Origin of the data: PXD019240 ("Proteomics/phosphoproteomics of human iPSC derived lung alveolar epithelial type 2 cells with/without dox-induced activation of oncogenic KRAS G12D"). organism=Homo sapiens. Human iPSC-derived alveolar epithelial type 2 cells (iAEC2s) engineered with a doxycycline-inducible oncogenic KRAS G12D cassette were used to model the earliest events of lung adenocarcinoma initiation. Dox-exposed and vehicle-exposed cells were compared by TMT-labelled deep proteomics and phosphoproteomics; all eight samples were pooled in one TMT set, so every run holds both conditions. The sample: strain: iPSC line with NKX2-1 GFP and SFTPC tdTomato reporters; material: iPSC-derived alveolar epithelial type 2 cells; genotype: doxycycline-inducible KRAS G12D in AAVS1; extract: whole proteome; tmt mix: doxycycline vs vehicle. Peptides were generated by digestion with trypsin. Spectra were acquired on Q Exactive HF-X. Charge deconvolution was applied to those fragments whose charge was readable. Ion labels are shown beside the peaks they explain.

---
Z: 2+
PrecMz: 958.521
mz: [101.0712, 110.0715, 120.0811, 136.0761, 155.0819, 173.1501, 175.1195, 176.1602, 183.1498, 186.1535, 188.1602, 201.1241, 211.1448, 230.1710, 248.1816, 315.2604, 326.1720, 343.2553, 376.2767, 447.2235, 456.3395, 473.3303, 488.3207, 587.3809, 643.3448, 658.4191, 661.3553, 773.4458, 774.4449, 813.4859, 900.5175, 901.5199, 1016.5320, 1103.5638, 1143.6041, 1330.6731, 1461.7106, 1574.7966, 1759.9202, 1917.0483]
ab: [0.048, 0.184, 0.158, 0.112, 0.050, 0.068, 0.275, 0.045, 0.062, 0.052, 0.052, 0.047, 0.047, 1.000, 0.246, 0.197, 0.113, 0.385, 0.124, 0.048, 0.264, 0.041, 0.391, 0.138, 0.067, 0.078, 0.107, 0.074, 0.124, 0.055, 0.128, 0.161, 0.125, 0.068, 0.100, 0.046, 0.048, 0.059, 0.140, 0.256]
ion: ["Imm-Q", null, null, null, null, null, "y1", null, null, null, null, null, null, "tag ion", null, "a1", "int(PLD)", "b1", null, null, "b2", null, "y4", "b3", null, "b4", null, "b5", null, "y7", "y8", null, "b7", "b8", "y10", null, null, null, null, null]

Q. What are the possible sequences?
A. {"[+229.1629]-LLMADQDSPLDLTVR": "99%"}

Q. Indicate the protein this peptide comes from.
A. Ligand-dependent corepressor (LCOR, Q96JN0), residues 56 to 70.